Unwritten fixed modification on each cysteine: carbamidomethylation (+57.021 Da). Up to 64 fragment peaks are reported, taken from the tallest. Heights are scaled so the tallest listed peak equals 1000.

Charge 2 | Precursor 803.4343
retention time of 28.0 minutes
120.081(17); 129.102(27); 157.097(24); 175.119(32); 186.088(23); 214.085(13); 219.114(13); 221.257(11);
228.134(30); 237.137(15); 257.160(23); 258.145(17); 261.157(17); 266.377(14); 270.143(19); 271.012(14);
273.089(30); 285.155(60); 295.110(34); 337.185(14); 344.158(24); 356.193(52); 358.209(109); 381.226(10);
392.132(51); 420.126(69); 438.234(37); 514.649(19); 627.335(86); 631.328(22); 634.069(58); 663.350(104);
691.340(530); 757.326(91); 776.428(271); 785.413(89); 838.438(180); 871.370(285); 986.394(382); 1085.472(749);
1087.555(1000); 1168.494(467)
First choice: NAVAVLEAPNPTAPGGK
Confidence in the match: 90%
Formula: C70H116N20O23
Precursor error: +1.1 ppm
Backbone bonds with an ion: 7 of 16
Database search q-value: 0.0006
Source protein: Uncharacterized protein (CHLRE_12g492350v5, A0A2K3D1X5)
Position in protein: 29-45
Protein's organism: Chlamydomonas reinhardtii
Precursor neutral mass: 1604.854 Da
Assignments: 838.438 y9 | 358.209 y4 | 627.335 y7 | 285.155 b3 | 356.193 b4 | 438.234 b5-17 | 129.102 y1-18 | 186.088 b2 | 257.160 a3 | 261.157 y3
Apparently also in the isolation window: GVAFM(+15.99)VDNCSYTAR/2 at m/z 803.85, with 157.097 b2 | 175.119 y1 | 228.134 b3 | 757.326 y6 | 871.370 y7 | 986.394 y8 | 1085.472 y9

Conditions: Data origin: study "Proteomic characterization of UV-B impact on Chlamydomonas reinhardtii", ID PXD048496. The sample originates from Chlamydomonas reinhardtii. Enzymatic digestion was performed using trypsin. Mass spectrometer: Q Exactive HF.